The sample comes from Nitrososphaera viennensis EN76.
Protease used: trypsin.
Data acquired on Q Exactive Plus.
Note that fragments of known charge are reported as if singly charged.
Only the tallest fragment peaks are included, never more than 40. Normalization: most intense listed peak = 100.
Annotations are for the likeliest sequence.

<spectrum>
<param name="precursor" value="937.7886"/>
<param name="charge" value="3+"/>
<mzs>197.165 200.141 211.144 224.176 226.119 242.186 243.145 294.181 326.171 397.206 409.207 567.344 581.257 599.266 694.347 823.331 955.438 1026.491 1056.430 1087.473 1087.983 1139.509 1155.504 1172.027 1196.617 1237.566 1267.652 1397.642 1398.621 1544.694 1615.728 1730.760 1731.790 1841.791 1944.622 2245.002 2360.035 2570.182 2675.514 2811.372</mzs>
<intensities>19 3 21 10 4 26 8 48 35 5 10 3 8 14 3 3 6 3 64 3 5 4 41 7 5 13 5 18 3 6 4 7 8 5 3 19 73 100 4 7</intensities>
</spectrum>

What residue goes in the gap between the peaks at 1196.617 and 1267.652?
They sit 71.035 apart, and that matches alanine (A) (residue mass 71.037).

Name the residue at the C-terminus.
Lysine (K)

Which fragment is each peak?
| m/z | ion |
|---|---|
| 294.181 | y2 +FK |
| 409.207 | y3 +D |
| 581.257 | y5 +GD |
| 1056.430 | y9 |
| 1155.504 | y10 +V |
| 1397.642 | y12 +NK |
| 1544.694 | y13 +F |
| 1615.728 | y14 +A |
| 1730.760 | y15 +D |
| 2245.002 | y20 |
| 2360.035 | y21 +D |
| 2570.182 | y23 +PI |
| 242.186 | b2 +KL |
| 567.344 | b5 +PID |
| 1196.617 | b11 |
| 1267.652 | b12 +A |
| 823.331 | y7-NH3 |
| 1841.791 | y16-NH3 |
| 224.176 | b2-H2O |
| 211.144 | int LP |
| 243.145 | int NK |
| 326.171 | int PID |
| 397.206 | int PIDA |
| 599.266 | int PIDASD |

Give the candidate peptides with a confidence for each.
1. KLPIDASDLQDAFNKVSEQMGDDFK [confident, 99%]

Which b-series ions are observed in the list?
b2, b5, b11 and b12.

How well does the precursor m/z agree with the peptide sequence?
The deviation from the calculated m/z of 937.7884 is +0.2 ppm.

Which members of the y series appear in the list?
y2, y3, y5, y9, y10, y12, y13, y14, y15, y20, y21 and y23.